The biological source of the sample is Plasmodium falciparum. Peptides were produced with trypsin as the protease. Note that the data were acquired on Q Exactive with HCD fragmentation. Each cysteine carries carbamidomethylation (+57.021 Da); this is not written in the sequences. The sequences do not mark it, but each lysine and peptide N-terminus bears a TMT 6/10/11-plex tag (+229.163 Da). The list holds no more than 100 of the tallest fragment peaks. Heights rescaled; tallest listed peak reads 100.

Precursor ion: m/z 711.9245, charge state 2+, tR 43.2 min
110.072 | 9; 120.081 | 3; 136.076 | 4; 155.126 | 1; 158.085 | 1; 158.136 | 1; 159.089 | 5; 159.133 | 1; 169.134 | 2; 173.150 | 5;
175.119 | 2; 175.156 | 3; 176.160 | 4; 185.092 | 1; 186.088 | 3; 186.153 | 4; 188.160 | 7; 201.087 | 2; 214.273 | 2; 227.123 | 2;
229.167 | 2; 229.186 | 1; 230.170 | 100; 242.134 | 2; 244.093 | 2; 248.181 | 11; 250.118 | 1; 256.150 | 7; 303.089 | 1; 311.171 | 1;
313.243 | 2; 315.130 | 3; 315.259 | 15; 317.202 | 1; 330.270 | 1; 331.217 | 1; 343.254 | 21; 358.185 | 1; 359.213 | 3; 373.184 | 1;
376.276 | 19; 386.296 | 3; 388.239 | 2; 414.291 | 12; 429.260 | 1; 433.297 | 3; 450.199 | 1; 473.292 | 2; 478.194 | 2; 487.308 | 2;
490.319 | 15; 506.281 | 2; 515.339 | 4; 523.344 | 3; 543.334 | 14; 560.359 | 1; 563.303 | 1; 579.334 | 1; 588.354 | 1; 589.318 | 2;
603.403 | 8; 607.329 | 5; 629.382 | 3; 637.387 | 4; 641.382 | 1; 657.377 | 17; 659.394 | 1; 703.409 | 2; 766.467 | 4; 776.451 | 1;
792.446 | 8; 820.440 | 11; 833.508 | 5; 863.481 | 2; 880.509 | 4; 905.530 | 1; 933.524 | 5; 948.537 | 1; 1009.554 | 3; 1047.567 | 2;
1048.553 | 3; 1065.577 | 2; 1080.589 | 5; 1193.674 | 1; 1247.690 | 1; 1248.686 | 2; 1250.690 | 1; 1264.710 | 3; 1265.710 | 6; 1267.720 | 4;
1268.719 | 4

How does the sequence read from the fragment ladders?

The precursor is at m/z 711.9245, its charge is 2+, and its neutral mass is 1421.834 Da.

Series: y; read from: C-terminus; start: water plus a proton (19.018):
y1 376.276: +357.258 = K(+229.16)
y2 490.319: +114.043 = N
y3 603.403: +113.084 = L/I
y4 766.467: +163.064 = Y
y5 880.509: +114.042 = N
y6 1009.554: +129.045 = E
y7 1080.589: +71.035 = A
Beyond the last y ion, up to the whole peptide (MH+): 342.25 = L/I with the terminal +229.16

Here is the b series, read from the N-terminus and starting from a proton (1.007):
b1 343.254: +342.247 = L/I with the terminal +229.16
b2 414.291: +71.037 = A
b3 543.334: +129.043 = E
b4 657.377: +114.043 = N
b5 820.440: +163.063 = Y
b6 933.524: +113.084 = L/I
b7 1047.567: +114.043 = N
Whole peptide (MH+, less water) minus the last b ion: 357.26 = K(+229.16)

The matched sequence, LAENYLNK, has a theoretical mass of 1421.828 Da. Telling L from I takes more than these masses.

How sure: high, 99%
Peak labels:
mz,ion
136.076,imm Y
230.170,whole tag
315.130,int AEN
315.259,a1
343.254,b1
376.276,y1
386.296,a2
414.291,b2
473.292,y2-NH3
478.194,int AENY
490.319,y2
515.339,a3
543.334,b3
603.403,y3
629.382,a4
657.377,b4
703.409,prec-NH3++
766.467,y4
792.446,a5
820.440,b5
863.481,y5-NH3
880.509,y5
905.530,a6
933.524,b6
1009.554,y6
1047.567,b7
1080.589,y7